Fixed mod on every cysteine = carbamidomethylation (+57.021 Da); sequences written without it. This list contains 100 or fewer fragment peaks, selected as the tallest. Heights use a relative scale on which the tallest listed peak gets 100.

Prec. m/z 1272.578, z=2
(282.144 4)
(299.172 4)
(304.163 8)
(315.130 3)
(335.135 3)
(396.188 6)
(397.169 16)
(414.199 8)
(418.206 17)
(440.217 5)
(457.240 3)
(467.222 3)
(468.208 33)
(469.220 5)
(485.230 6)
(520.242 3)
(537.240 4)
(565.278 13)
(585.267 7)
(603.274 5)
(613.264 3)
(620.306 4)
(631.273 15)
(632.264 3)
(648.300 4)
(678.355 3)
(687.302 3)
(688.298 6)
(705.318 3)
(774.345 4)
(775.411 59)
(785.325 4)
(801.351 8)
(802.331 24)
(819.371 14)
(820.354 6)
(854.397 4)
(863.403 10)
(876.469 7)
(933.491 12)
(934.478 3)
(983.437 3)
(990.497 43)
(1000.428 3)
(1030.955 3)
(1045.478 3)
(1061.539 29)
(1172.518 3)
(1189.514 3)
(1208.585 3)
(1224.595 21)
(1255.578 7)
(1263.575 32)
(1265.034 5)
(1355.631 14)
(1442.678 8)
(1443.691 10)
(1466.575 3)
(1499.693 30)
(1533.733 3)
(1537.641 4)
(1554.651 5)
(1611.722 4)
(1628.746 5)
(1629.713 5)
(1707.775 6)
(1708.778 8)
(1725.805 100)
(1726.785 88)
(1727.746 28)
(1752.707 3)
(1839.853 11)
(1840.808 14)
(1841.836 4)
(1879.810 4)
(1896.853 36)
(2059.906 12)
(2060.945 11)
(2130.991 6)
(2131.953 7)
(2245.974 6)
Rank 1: QGLDAYGNPEGSMYAGGTPLFNER
Posterior probability: 0.99
Mods: none; Theoretical neutral mass: 2543.1387 Da; Bond coverage: 20 of 23; Observed mass: 2543.141 Da; Order not fixed by the main ion series: Q1-L3, E23-R24
Explained peaks:
282.144  b3-NH3
299.172  b3
304.163  y2
335.135  int YGN
396.188  b4-H2O
397.169  b4-NH3
414.199  b4
418.206  y3
457.240  a5
467.222  b5-H2O
468.208  b5-NH3
485.230  b5
565.278  y4
620.306  a6
631.273  b6-NH3
648.300  b6
678.355  y5
687.302  b7-H2O
688.298  b7-NH3
705.318  b7
775.411  y6
801.351  b8-H2O
802.331  b8-NH3
819.371  b8
854.397  y16-H2O^2
863.403  y16^2
876.469  y7
933.491  y8
990.497  y9
1045.478  b10
1061.539  y10
1189.514  b12
1224.595  y11
1263.575  precursor-H2O^2
1355.631  y12
1442.678  y13
1443.691  y13 M+1
1466.575  b14-NH3
1499.693  y14
1537.641  b15-NH3
1554.651  b15
1611.722  y15-NH3
1628.746  y15
1707.775  y16-H2O
1708.778  y16-NH3
1725.805  y16
1752.707  b18-NH3
1839.853  y17
1879.810  y18-NH3
1896.853  y18
2059.906  y19
2130.991  y20
2245.974  y21

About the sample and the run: Species: Myxococcus xanthus. Experimental condition: material: cells; treatment: biotin 100 µM and cephalexin 35 µg/ml; time: 4 h; medium: 1% CTT liquid medium; extract: streptavidin enrichment of biotinylated proteins, on-bead tryptic digest. Proteolytic enzyme: trypsin. The mass spectrometer used was Orbitrap Exploris 480, with HCD as the fragmentation method.